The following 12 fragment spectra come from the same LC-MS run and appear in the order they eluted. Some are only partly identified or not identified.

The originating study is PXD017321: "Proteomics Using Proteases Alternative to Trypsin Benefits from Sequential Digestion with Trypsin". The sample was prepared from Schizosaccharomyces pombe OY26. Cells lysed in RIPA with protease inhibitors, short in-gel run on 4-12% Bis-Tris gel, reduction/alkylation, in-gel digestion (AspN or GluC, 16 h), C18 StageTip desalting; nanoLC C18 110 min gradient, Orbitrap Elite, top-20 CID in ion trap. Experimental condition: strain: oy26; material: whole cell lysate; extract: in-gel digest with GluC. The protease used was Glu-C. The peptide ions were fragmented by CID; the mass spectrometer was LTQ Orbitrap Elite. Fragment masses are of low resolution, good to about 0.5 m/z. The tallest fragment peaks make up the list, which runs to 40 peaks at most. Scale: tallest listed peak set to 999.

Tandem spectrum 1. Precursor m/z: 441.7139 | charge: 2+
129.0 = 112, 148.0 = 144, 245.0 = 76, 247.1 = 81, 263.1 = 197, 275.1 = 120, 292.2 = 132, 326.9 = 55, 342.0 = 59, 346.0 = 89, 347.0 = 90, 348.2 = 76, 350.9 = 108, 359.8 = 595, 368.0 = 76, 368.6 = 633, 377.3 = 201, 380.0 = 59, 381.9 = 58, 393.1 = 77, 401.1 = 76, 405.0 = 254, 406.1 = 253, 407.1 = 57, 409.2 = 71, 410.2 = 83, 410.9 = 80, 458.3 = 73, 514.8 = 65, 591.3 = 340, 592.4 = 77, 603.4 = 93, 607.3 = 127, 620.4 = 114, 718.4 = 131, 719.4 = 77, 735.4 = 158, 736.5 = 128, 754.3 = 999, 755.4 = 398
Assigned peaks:
ion	m/z
y1 +E	148.0
y2 +D	263.1
y5 +KAE	591.3
y6 +Y	754.3
b2 +KY	292.2
b5 +KAE	620.4
b6 +D	735.4
y2-H2O	245.0
b2-NH3	275.1
b5-NH3	603.4
b6-NH3	718.4
y6-H2O^2 or b6^2	368.6
b6-NH3 isotope	719.4
y6 isotope	755.4
Candidates:
* KYKAEDE (75%)

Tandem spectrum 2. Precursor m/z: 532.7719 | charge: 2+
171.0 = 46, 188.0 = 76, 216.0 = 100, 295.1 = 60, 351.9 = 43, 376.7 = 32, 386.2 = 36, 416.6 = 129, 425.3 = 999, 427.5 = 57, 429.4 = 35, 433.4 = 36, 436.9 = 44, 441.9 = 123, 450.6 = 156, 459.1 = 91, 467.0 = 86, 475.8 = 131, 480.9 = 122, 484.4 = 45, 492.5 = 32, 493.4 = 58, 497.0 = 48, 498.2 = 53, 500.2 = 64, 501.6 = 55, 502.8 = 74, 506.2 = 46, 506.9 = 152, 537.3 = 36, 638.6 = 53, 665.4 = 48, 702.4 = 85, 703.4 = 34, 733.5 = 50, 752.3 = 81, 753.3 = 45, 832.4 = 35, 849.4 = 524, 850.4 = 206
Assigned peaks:
ion	m/z
y4	537.3
y5 +K	665.4
y6 +S	752.3
y7 +P	849.4
y7^2	425.3
y8^2 +T	475.8
b2 +NT	216.0
y7-NH3	832.4
a2	188.0
a5	500.2
y7 isotope	850.4
Candidates:
* NTPSKKNFE (99%)
Elemental formula: C46H73N13O16 | Calculated monoisotopic mass: 1063.5298 Da | Backbone bonds with an ion: 5 of 8 | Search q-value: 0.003

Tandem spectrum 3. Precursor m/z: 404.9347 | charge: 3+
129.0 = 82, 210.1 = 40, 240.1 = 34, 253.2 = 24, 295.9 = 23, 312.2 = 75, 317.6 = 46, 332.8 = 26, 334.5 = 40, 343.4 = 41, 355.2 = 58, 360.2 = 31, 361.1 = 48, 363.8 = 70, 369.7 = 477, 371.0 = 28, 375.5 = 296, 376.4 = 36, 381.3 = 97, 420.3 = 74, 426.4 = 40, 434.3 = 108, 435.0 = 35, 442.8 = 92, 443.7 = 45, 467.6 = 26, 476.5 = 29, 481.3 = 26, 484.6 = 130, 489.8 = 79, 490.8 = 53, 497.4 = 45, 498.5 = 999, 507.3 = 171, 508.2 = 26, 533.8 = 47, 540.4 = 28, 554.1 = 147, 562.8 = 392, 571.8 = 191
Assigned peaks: no assignments
Candidates: no confident match

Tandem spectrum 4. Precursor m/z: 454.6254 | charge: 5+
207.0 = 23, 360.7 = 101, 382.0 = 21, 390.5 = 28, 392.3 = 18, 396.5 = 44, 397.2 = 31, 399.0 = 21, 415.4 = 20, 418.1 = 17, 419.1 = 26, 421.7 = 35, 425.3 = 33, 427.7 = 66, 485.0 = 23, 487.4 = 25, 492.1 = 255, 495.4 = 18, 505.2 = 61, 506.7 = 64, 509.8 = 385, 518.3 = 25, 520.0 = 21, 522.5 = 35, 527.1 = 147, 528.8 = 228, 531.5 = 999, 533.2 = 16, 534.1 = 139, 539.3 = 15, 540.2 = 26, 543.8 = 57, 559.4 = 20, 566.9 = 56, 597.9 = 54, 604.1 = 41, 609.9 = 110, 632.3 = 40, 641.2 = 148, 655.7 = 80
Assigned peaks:
ion	m/z
y4	492.1
y12^2	641.2
y17^3	609.9
y18^3 +H	655.7
b4-H2O	425.3
a2	207.0
Candidates:
* FSAHEDSSKSGSTRAKTRMSV (75%)

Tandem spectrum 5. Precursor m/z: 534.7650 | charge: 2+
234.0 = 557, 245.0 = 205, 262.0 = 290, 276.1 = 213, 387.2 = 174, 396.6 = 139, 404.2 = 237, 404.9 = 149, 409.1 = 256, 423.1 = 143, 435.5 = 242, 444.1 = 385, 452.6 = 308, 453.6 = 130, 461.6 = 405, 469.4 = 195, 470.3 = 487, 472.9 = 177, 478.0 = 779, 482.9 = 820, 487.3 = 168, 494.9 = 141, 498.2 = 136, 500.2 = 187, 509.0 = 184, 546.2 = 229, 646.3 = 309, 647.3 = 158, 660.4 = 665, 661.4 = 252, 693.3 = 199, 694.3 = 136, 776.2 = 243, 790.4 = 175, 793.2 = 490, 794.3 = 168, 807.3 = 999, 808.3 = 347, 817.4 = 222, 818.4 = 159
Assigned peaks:
ion	m/z
y2 +KE	276.1
y3 +F	423.1
y5 +NR	693.3
y6 +N	807.3
y6^2	404.2
y7^2 +F	478.0
b2 +NF	262.0
b5 +NNR	646.3
b6 +F	793.2
y6-NH3	790.4
b2-NH3	245.0
a2	234.0
b5 isotope	647.3
b6 isotope	794.3
y6 isotope	808.3
Candidates:
* NFNNRFKE (95%)
Elemental formula: C47H69N15O14 | Calculated monoisotopic mass: 1067.5148 Da | Backbone bonds with an ion: 5 of 7 | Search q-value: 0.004

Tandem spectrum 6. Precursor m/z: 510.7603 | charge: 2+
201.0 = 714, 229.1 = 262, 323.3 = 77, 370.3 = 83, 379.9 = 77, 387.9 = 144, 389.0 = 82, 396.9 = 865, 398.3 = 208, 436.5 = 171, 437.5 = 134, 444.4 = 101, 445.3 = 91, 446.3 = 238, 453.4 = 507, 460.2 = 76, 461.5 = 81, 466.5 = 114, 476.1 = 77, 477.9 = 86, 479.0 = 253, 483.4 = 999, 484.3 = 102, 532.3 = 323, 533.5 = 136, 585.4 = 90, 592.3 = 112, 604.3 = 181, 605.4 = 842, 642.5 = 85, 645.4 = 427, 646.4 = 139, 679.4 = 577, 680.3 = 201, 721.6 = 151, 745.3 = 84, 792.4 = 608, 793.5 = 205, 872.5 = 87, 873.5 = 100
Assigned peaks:
ion	m/z
y4	592.3
y5 +S	679.4
y6 +L	792.4
y6^2	396.9
y7^2 +I	453.4
b2 +DI	229.1
b5 +LSR	585.4
b6 +C[Carbamidomethyl]	745.3
b7 +K	873.5
a2	201.0
y5 isotope	680.3
y6 isotope	793.5
Candidates:
* DILSRC[Carbamidomethyl]KE (99%)
Elemental formula: C41H73N13O15S | Calculated monoisotopic mass: 1019.5070 Da | Backbone bonds with an ion: 7 of 7 | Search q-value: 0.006

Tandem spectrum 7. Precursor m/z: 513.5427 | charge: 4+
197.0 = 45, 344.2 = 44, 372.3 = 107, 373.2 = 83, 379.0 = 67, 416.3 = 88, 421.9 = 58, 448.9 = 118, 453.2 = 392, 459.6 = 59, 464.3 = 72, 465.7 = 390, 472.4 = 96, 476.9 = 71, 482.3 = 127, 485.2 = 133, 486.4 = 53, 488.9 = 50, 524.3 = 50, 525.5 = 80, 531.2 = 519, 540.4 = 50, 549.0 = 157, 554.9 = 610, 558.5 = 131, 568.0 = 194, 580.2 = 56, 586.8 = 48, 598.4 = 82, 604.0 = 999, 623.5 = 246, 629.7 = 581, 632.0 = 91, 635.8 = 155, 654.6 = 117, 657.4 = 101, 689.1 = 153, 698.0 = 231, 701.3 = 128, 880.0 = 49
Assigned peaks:
ion	m/z
y9^2	488.9
y10^2 +A	524.3
y11^2 +S	568.0
y11^3	379.0
y12^2 +K	632.0
y12^3	421.9
y13^3 +K	464.3
y15^3 +SL	531.2
y16^3 +A	554.9
y17^3 +F	604.0
b3-H2O	372.3
Candidates:
* ELFASLKKSASQKKSAAKE (95%)
Elemental formula: C90H155N25O29 | Calculated monoisotopic mass: 2050.1423 Da | Backbone bonds with an ion: 8 of 18 | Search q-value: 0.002

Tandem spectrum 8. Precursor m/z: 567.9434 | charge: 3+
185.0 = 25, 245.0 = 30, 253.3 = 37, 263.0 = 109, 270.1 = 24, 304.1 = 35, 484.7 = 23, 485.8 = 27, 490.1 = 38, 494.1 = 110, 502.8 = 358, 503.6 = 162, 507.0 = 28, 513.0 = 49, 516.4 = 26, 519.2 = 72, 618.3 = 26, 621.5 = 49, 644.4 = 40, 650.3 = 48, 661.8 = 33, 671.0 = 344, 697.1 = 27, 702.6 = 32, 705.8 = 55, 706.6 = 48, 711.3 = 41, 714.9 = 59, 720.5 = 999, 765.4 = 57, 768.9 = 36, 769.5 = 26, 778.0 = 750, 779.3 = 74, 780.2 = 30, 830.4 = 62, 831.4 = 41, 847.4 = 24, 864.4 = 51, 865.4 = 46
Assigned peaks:
ion	m/z
y2 +DE	263.0
y12^2	714.9
b11^2	621.5
b12^2 +V	671.0
b13^2 +V	720.5
b14^2 +D	778.0
Candidates:
* GSEEQNNRRGLVVDE (99%)
Elemental formula: C67H112N24O28 | Calculated monoisotopic mass: 1700.8078 Da | Backbone bonds with an ion: 5 of 14 | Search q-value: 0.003

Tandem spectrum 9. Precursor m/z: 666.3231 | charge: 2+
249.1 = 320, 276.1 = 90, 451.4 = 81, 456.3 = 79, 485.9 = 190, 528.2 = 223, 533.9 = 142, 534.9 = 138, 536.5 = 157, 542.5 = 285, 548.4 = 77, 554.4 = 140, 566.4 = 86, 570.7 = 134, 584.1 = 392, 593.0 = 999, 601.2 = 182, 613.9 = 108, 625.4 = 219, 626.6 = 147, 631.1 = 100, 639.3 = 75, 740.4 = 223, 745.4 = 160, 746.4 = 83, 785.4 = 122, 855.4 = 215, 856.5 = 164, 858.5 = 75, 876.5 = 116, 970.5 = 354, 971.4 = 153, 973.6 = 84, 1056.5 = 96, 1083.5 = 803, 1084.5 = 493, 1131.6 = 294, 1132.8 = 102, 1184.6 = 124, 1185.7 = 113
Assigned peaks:
ion	m/z
y2 +TE	249.1
b5	554.4
b6 +A	625.4
b7 +D	740.4
b8 +D	855.4
b9 +D	970.5
b9^2	485.9
b10 +L	1083.5
b10^2	542.5
b11 +T	1184.6
b11^2	593.0
b5-H2O	536.5
b9 isotope	971.4
b10 isotope	1084.5
b11 isotope	1185.7
Candidates:
* VARINADDDLTE (98%)
Elemental formula: C54H90N16O23 | Calculated monoisotopic mass: 1330.6365 Da | Backbone bonds with an ion: 7 of 11 | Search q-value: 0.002

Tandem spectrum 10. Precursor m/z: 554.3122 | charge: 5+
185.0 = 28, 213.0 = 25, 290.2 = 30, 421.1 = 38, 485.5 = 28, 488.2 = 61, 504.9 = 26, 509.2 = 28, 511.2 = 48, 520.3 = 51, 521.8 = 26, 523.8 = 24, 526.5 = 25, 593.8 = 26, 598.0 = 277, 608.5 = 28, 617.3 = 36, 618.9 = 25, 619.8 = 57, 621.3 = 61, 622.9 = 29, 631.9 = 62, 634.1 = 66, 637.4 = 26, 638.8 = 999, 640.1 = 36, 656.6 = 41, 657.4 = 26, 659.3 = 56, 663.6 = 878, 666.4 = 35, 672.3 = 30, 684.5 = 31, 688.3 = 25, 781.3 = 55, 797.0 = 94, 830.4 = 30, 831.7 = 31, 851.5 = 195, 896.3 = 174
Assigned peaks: no assignments
Candidates: not identified

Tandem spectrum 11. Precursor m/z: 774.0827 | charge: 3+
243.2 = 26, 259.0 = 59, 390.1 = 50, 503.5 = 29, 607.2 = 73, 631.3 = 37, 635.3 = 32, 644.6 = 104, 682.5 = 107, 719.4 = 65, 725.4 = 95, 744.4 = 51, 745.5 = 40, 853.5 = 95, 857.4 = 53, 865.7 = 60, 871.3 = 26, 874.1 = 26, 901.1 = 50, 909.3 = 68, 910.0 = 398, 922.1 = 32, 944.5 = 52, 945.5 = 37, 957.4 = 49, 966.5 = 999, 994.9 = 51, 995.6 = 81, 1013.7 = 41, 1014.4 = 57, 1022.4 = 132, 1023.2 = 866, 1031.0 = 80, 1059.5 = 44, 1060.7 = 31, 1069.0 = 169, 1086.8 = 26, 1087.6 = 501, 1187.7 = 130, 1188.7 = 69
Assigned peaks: no assignments
Candidates: unknown

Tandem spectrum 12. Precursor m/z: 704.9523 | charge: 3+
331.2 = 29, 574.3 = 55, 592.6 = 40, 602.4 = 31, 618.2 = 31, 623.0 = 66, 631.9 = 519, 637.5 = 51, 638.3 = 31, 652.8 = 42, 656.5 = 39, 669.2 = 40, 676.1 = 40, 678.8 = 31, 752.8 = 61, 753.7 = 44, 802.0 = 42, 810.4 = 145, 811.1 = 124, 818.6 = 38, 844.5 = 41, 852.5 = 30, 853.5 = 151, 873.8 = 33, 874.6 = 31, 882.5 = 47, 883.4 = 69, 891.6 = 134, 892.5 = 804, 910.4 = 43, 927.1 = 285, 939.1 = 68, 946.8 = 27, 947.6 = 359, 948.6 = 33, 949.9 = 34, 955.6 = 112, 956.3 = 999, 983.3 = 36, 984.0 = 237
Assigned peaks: no assignments
Candidates: unidentified